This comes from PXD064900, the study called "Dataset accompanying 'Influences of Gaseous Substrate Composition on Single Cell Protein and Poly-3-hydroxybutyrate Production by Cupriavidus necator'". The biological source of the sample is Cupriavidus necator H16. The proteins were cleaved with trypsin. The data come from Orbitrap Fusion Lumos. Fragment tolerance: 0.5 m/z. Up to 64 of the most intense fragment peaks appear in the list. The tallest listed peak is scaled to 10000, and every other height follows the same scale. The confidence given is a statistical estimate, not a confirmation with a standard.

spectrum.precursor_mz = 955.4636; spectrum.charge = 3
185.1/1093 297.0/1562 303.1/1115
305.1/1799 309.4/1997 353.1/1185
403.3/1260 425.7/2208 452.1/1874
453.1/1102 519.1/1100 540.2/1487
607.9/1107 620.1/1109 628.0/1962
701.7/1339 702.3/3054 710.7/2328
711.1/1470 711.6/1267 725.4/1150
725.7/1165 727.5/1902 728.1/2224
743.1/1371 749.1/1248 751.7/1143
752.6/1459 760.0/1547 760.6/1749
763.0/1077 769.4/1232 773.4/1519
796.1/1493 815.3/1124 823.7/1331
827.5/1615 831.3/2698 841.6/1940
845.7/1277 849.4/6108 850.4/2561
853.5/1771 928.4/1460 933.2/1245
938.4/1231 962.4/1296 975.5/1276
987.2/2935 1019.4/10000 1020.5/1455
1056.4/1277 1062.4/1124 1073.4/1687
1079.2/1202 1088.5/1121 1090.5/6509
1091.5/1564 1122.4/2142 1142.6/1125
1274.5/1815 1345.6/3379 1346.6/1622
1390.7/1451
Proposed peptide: QAIDDDSNQTGQM(+15.99)VAALAGLPQATFASK
Reliability: 0.90
Chemical formula: C120H194N34O45S
Mass error: +1.1 ppm
Share of listed intensity explained: 41%
Backbone bonds with an ion: 9 of 27
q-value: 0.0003
Protein match: Electron transfer flavoprotein subunit beta (fixA, Q0KDG0)
Location: 118-145
Organism: Cupriavidus necator
Precursor neutral mass: 2863.369 Da
Order taken from the database: Q1-Q9, T10-V14, A16-L17, P21-T24, A26-K28
Assignments: y3 = 305.1, y4 = 452.1, b7-NH3 = 728.1, b15^2 or y16^2 = 796.1, b16^2 or y8-H2O = 831.3, y8 = 849.4, y8 iso1 = 850.4, y9 = 962.4, b9 = 987.2, y10 = 1019.4, y10 iso1 = 1020.5, y11 = 1090.5, y11 iso1 = 1091.5, y13 = 1274.5, y14 = 1345.6, y14 iso1 = 1346.6